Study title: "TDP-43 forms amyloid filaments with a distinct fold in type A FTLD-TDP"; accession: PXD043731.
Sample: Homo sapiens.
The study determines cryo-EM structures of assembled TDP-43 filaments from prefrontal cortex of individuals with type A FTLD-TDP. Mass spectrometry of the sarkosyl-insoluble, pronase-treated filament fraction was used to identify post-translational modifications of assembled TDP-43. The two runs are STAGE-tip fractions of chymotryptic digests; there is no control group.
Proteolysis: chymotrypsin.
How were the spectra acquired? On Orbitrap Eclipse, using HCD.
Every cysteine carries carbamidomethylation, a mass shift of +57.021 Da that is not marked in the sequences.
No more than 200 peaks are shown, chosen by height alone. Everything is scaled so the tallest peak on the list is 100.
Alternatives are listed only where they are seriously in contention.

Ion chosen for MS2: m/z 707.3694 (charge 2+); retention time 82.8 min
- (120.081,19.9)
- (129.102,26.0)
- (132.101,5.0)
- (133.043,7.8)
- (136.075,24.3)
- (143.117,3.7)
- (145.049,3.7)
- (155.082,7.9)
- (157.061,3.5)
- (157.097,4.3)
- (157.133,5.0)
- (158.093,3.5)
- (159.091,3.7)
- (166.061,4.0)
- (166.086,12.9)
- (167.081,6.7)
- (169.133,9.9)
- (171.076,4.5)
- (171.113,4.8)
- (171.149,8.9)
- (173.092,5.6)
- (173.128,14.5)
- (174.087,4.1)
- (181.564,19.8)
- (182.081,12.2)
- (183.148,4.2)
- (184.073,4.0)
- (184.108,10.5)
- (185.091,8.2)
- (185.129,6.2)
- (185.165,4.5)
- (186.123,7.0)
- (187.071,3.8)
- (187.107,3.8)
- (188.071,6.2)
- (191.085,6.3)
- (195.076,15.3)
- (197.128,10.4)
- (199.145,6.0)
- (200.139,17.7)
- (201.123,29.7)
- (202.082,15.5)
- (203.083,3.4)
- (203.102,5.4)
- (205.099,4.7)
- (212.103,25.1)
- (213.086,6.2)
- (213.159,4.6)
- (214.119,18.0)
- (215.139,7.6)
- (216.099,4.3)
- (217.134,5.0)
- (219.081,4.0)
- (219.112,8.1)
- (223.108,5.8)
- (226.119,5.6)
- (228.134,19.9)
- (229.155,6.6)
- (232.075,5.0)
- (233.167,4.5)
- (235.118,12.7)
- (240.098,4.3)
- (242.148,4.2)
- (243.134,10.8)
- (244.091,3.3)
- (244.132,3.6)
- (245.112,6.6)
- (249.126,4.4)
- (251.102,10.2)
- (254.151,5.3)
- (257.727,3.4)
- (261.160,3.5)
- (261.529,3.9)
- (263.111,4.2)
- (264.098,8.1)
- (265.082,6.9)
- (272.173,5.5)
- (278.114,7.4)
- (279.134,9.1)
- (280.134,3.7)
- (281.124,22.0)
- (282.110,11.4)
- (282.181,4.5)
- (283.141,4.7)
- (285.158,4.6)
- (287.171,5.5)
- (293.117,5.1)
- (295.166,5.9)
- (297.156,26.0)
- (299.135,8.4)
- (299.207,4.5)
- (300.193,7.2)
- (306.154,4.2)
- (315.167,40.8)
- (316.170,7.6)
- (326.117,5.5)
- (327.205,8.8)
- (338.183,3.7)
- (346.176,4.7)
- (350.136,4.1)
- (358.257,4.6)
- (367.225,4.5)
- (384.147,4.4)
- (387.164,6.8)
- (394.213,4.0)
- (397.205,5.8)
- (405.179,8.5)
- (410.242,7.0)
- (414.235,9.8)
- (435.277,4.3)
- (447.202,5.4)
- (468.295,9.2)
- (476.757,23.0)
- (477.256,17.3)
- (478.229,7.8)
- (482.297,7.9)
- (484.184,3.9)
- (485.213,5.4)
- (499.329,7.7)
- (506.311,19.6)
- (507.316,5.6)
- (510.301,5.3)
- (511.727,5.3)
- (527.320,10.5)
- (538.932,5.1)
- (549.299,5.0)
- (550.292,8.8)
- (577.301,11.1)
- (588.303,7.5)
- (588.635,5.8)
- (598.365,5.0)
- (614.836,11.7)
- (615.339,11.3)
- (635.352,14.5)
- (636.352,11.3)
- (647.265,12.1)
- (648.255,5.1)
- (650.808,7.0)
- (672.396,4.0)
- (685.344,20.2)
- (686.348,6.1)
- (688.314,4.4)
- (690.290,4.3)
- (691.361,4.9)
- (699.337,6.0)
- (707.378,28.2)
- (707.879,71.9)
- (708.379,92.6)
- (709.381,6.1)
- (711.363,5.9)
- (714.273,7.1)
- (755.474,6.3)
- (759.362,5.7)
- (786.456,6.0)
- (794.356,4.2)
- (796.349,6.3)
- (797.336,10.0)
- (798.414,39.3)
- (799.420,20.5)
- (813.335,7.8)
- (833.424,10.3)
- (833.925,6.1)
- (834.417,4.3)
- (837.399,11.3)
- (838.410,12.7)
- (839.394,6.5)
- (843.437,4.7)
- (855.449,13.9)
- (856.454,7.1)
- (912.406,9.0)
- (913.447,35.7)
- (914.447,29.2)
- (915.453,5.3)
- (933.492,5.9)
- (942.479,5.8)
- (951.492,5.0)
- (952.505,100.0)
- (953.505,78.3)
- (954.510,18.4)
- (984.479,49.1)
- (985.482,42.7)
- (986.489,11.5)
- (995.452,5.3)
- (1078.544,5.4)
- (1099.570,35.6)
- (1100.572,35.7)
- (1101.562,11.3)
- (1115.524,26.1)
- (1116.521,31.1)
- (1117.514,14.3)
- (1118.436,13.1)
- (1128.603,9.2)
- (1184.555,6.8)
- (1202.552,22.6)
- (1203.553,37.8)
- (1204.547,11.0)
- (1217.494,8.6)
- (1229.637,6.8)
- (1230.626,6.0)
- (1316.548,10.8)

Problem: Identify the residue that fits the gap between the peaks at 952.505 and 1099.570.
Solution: The gap amounts to 147.065; the matching residue is phenylalanine (F) at residue mass 147.068.

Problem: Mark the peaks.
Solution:
m/z 120.081: imm F
m/z 133.043: imm C(cam)
m/z 158.093: y1-NH3
m/z 174.087: a2
m/z 184.073: b2-H2O
m/z 202.082: b2
m/z 203.083: b2 iso1
m/z 228.134: int. GIG
m/z 272.173: y2
m/z 287.171: a3
m/z 297.156: b3-H2O
m/z 315.167: b3
m/z 316.170: b3 iso1
m/z 468.295: y4
m/z 476.757: y9++
m/z 477.256: y9++ iso1
m/z 550.292: y10++
m/z 685.344: y6
m/z 686.348: y6 iso1
m/z 855.449: y8
m/z 856.454: y8 iso1
m/z 952.505: y9
m/z 953.505: y9 iso1
m/z 954.510: y9 iso2
m/z 1099.570: y10
m/z 1100.572: y10 iso1

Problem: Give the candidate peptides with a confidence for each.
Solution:
- NSIFPGIGCPVPR, probability 0.99

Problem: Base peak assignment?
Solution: Ion y9 is the peak at m/z 952.505: the last 9 residues (PGIGCPVPR), charge 1+.

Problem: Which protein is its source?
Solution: E3 ubiquitin-protein ligase MARCHF5 (MARCHF5, Q9NX47), residues 180 to 192.

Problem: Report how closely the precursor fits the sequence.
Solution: The calculated m/z is 707.3690, so the error is +0.6 ppm.

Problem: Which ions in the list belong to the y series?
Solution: y2, y4, y6, y8, y9 and y10.